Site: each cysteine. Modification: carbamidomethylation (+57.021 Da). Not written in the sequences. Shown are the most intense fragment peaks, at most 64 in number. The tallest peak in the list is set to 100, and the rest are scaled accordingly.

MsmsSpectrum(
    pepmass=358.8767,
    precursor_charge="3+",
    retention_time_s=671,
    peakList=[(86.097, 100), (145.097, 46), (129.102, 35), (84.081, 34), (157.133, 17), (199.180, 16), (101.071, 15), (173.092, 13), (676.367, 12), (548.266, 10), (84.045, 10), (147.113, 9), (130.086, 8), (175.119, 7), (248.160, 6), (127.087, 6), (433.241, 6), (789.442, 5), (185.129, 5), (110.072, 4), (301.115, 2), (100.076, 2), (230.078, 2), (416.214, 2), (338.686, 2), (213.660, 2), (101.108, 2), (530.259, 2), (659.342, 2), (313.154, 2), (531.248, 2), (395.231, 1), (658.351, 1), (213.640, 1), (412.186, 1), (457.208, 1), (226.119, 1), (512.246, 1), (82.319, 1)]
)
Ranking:
- TAIIKDNATK (almost certain, 99%)
PTMs: none
Elemental formula: C46H83N13O16
Theoretical neutral mass: 1073.6081 Da
Precursor error: +0.2 ppm
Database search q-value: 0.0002
From protein: Small ribosomal subunit protein uS15 (rpsO, N0BCP3)
Observed mass: 1073.608 Da
Stretches of unproven order: T1-A2, N7-A8
Peak annotations:
L/I immonium	86.097
a2	145.097
y1-H2O	129.102
K-NH3 immonium	84.081
internal AI-CO	157.133
b2	173.092
y6	676.367
y5	548.266
y1	147.113
y1-NH3	130.086
y2	248.160
y4	433.241
y7	789.442
internal AI	185.129
internal DNA	301.115
internal DN	230.078
y4-NH3	416.214
y6^2	338.686
K immonium	101.108
y5-H2O	530.259
y6-NH3	659.342
y5-NH3	531.248
y7^2	395.231
y6-H2O	658.351

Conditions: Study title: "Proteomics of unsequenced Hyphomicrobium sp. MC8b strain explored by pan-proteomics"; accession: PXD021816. Material from Hyphomicrobium sp. MC8b was analysed. Experimental condition: strain: MC8b; material: cells; medium: mineral minimal medium; time: exponential phase; genome: PRJEB40967. The digestion used trypsin. Acquisition instrument: Q Exactive HF.